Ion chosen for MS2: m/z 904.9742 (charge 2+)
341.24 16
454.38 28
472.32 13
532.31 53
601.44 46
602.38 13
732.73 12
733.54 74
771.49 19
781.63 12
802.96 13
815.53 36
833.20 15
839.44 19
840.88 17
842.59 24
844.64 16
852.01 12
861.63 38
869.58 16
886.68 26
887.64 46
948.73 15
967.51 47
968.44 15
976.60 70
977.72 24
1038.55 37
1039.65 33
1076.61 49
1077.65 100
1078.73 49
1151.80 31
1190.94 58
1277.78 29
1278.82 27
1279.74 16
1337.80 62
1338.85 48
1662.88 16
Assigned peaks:
b(4)-18 341.24
b(5)-18 454.38
b(5) 472.32
b(6)-18 601.44
b(6)-18 13C 602.38
y(6) 733.54
y(14)-18^2 802.96
b(8)-18 815.53
y(7) 861.63
b(9) 948.73
y(8) 976.60
y(8) 13C 977.72
b(10) 1076.61
y(9) 1077.65
y(9) 13C 1078.73
y(10) 1190.94
y(11) 1337.80
y(11) 13C 1338.85
b(15) 1662.88
Peptide: SVDGIFLTDQPYNLVK
Conf.: strong, 90%
Not ruled out: n/a
Modified residues: none
Theoretical neutral mass: 1807.9356 Da
Precursor error: -1.0 ppm
Intensity explained: 60%
Cleavages seen: 7 of 15
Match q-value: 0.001
Source protein: Carboxylic ester hydrolase (ACA1_183640, L8H9L6)
Organism: Acanthamoeba castellanii

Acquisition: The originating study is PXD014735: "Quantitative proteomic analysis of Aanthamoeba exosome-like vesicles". Sample origin: Acanthamoeba castellanii. The sample: strain: ATCC 30010; material: extracellular vesicles from culture supernatant; medium: PYG medium (proteose peptone yeast extract glucose); extract: exosome-like vesicle protein, trypsin digest, desalted. Peptides were generated by digestion with trypsin. Fragmentation by CID; spectra measured on LTQ Orbitrap. Fragment masses are of low resolution, good to about 0.5 m/z.